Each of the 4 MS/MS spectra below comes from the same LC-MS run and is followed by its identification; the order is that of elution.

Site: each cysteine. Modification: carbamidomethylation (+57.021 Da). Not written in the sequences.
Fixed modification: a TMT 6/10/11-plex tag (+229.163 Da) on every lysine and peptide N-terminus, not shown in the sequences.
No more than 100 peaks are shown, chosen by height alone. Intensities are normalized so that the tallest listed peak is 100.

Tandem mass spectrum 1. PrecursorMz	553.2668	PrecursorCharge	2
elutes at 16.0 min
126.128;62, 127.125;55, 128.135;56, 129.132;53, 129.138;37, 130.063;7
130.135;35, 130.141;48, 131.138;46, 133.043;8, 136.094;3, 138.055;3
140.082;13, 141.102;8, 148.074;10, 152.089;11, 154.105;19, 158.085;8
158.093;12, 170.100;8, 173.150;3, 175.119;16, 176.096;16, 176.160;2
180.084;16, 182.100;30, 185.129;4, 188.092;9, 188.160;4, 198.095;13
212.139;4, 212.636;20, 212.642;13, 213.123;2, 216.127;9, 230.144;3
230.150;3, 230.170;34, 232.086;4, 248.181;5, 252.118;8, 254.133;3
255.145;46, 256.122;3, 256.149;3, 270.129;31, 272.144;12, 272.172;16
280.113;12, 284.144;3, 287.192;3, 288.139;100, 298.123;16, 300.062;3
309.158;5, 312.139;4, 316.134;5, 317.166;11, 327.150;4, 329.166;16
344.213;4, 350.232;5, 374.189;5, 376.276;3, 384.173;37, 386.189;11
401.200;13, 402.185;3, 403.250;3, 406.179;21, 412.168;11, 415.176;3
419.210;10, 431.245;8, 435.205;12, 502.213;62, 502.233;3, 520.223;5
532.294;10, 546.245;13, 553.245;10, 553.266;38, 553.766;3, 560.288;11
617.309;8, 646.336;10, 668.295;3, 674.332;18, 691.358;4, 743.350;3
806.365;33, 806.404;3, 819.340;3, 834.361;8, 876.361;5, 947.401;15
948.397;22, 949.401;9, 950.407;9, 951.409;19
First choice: GGSEGGCPR
ID confidence: 99%
Fragment annotation:
126.128 reporter ion
128.135 reporter ion
127.125 reporter ion
129.132 reporter ion
130.141 reporter ion
131.138 reporter ion
255.145 y2-NH3
553.266 precursor²⁺
129.138 reporter ion
130.135 reporter ion
230.170 whole tag
806.365 a7
674.332 b6
175.119 y1
272.172 y2
546.245 y5
158.093 y1-NH3
560.288 b4
646.336 a6
532.294 a4
133.043 imm(C(cam))
617.309 b5
834.361 b7
431.245 b3
344.213 b2
287.192 b1
415.176 y3-NH3
403.250 a3
819.340 y8
553.766 precursor²⁺+i
256.149 y2-NH3+i

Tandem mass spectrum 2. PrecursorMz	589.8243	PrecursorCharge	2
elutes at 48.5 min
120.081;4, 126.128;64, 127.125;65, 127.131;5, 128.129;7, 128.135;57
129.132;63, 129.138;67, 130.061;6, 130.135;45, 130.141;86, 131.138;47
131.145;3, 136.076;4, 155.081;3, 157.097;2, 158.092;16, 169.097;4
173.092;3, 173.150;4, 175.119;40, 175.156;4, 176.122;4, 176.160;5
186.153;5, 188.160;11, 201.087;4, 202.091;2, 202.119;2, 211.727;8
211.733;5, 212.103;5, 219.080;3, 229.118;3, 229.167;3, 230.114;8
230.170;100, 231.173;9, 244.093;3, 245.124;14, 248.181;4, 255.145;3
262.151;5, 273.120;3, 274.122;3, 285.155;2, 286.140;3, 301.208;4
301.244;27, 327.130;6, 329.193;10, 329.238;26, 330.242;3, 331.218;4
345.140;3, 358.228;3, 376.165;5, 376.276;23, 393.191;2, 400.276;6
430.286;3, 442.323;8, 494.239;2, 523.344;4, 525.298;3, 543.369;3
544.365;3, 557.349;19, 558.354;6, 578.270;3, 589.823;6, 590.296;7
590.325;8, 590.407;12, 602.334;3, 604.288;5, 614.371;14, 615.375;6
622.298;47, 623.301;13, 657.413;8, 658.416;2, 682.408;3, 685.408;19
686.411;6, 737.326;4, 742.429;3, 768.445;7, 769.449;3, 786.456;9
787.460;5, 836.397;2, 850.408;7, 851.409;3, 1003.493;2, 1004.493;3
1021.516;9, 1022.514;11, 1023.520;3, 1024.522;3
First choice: VIDGATMSR
ID confidence: 99%
Fragment annotation:
230.170 whole tag
130.141 reporter ion
129.138 reporter ion
127.125 reporter ion
126.128 reporter ion
129.132 reporter ion
128.135 reporter ion
131.138 reporter ion
622.298 y6
130.135 reporter ion
175.119 y1
301.244 a1
329.238 b1
557.349 b3
685.408 b5
158.092 y1-NH3
614.371 b4
245.124 y2-NH3
623.301 y6+i
786.456 b6
231.173 whole tag+i
230.114 int. GAT
657.413 a5
590.325 precursor²⁺+i
442.323 b2
768.445 b6-H2O
850.408 y8
128.129 reporter ion
686.411 b5+i
589.823 precursor²⁺
558.354 b3+i
615.375 b4+i
127.131 reporter ion
212.103 int. GAT-H2O
604.288 y6-H2O
376.165 y3-NH3
262.151 y2
787.460 b6+i
176.122 y1+i
737.326 y7
286.140 int. IDG
769.449 b6-H2O+i
131.145 reporter ion
219.080 int. MS
155.081 int. AT-H2O
244.093 int. DGA
345.140 int. DGAT
173.092 int. AT
330.242 b1+i
851.409 y8+i
229.118 int. ID
393.191 y3
658.416 a5+i
494.239 y4

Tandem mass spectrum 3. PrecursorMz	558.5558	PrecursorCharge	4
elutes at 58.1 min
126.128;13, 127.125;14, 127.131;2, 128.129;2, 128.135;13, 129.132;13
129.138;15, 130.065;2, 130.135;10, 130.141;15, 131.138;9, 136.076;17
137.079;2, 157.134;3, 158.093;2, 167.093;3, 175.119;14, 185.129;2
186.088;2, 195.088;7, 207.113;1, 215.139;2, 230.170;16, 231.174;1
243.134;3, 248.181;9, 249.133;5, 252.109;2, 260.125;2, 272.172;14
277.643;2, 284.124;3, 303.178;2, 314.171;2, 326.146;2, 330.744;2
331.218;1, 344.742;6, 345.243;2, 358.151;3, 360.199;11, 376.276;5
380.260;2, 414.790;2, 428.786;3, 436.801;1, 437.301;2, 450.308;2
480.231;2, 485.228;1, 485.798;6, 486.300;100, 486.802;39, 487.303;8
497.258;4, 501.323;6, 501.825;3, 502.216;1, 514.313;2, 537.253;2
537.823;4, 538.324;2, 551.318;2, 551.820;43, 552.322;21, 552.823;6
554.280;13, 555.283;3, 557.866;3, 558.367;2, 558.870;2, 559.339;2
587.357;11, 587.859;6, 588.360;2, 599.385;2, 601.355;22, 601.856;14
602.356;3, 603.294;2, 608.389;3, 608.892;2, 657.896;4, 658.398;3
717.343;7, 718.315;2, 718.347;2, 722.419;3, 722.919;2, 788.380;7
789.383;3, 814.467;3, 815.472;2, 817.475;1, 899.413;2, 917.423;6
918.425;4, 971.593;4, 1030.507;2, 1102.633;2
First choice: TKPADMVIEAYGHGQR
ID confidence: 99%
Fragment annotation:
486.300 b5²⁺
551.820 b6²⁺
486.802 b5²⁺+i
601.355 b7²⁺
552.322 b6²⁺+i
136.076 imm(Y)
230.170 whole tag
130.141 reporter ion
129.138 reporter ion
175.119 y1
127.125 reporter ion
601.856 b7²⁺+i
128.135 reporter ion
126.128 reporter ion
129.132 reporter ion
554.280 y5
360.199 y3
130.135 reporter ion
131.138 reporter ion
487.303 b5²⁺+2i
788.380 y7
717.343 y6
195.088 int. GH
917.423 y8
552.823 b6²⁺+2i
344.742 b2²⁺
249.133 y4²⁺
497.258 y4
971.593 b5
657.896 b8²⁺
918.425 y8+i
167.093 int. GH-CO
602.356 b7²⁺+2i
555.283 y5+i
789.383 y7+i
722.419 b9²⁺
428.786 b4²⁺
243.134 int. IE
658.398 b8²⁺+i
358.151 int. YGH
284.124 int. PAD
1030.507 y9
1102.633 b6
215.139 int. IE-CO
252.109 int. GHG
277.643 y5²⁺
158.093 y1-NH3
899.413 y8-H2O
186.088 int. GQ
718.347 y6+i
722.919 b9²⁺+i
345.243 b2²⁺+i
480.231 y4-NH3
537.253 y5-NH3
303.178 y2
128.129 reporter ion
137.079 imm(Y)+i
314.171 int. IEA
127.131 reporter ion
331.218 b1
231.174 whole tag+i

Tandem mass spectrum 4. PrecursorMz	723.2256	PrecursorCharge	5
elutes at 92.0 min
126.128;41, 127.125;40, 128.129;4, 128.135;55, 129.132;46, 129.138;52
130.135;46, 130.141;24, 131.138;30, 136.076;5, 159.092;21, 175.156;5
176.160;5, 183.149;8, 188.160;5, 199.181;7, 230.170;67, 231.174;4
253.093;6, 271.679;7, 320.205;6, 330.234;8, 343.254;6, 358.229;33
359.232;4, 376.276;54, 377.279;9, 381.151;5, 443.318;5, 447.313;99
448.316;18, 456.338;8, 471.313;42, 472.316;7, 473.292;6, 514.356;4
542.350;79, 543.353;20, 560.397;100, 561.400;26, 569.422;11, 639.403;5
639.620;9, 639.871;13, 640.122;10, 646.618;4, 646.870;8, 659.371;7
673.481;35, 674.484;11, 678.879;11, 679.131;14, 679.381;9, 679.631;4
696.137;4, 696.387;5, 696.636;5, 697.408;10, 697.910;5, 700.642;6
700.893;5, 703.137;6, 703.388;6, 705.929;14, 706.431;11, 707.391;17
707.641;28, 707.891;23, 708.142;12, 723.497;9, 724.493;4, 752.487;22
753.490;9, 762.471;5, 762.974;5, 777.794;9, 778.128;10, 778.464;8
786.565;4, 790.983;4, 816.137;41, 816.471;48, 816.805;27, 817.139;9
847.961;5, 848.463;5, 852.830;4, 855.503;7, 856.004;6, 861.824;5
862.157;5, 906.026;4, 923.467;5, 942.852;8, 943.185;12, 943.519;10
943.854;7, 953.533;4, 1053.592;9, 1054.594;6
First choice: QLAPIWDKLGETYKDHENIIIAK
ID confidence: 99%
Fragment annotation:
560.397 y3
447.313 y2
542.350 b3
230.170 whole tag
128.135 reporter ion
376.276 y1
129.138 reporter ion
816.471 b15³⁺+i
129.132 reporter ion
130.135 reporter ion
471.313 b2
816.137 b15³⁺
126.128 reporter ion
127.125 reporter ion
673.481 y4
358.229 b1
131.138 reporter ion
816.805 b15³⁺+2i
561.400 y3+i
130.141 reporter ion
752.487 b5
159.092 imm(W)
543.353 b3+i
448.316 y2+i
705.929 b8²⁺
943.185 b18³⁺+i
674.484 y4+i
706.431 b8²⁺+i
778.128 b14³⁺+i
943.519 b18³⁺+2i
817.139 b15³⁺+3i
1053.592 b7
777.794 b14³⁺
753.490 b5+i
377.279 y1+i
942.852 b18³⁺
330.234 a1
778.464 b14³⁺+2i
943.854 b18³⁺+3i
472.316 b2+i
855.503 b11²⁺
659.371 int. WDK
1054.594 b7+i
473.292 int. DK
253.093 int. DH
856.004 b11²⁺+i
381.151 int. HEN
862.157 b16³⁺+i
136.076 imm(Y)
762.974 b9²⁺+i
443.318 a2
861.824 b16³⁺
762.471 b9²⁺
639.403 b4
231.174 whole tag+i
724.493 a5
359.232 b1+i
786.565 y5
906.026 b12²⁺
790.983 b10²⁺
514.356 a3
128.129 reporter ion

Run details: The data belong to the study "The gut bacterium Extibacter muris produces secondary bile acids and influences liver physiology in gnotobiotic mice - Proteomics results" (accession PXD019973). The biological material was derived from Mus musculus. The sample: material: liver. The peptides result from digestion with trypsin. The experiment used Q Exactive HF as its mass spectrometer.